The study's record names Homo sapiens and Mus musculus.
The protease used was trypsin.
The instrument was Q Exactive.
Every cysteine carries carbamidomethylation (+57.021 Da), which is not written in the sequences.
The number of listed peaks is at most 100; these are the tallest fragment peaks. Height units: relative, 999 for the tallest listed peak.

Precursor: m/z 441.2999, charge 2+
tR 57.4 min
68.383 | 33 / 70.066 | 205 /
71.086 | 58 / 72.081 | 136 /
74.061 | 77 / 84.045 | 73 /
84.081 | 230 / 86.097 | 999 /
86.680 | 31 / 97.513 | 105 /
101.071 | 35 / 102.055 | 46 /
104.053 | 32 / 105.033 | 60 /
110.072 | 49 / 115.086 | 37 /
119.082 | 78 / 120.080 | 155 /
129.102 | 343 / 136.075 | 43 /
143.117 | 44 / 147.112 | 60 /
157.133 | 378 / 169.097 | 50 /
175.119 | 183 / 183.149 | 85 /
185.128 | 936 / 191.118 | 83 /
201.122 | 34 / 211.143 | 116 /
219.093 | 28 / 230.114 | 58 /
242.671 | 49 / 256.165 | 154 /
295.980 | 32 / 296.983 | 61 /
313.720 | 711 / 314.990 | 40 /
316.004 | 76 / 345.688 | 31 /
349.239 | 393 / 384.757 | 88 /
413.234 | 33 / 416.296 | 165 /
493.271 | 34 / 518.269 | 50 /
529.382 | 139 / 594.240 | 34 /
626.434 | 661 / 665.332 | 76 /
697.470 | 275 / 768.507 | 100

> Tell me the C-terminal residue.
R, that is, arginine.

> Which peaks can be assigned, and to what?
70.066: P immonium, 84.081: K-NH3 immonium, 86.097: L/I immonium, 157.133: a2, 169.097: internal AP, 175.119: y1, 183.149: internal PL-CO, 185.128: b2, 211.143: internal PL, 256.165: b3, 313.720: y5^2+, 349.239: y6^2+, 384.757: y7^2+, 416.296: y3, 529.382: y4, 626.434: y5, 697.470: y6, 768.507: y7

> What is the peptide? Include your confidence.
LAAPLLKR [0.99]

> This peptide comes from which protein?
Delta-1-pyrroline-5-carboxylate synthase (ALDH18A1, P54886, Homo sapiens), residues 418 to 425.

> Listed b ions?
b2 and b3.

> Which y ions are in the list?
y1, y3, y4, y5, y6 and y7.

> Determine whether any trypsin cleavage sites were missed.
Yes, 1: after K7.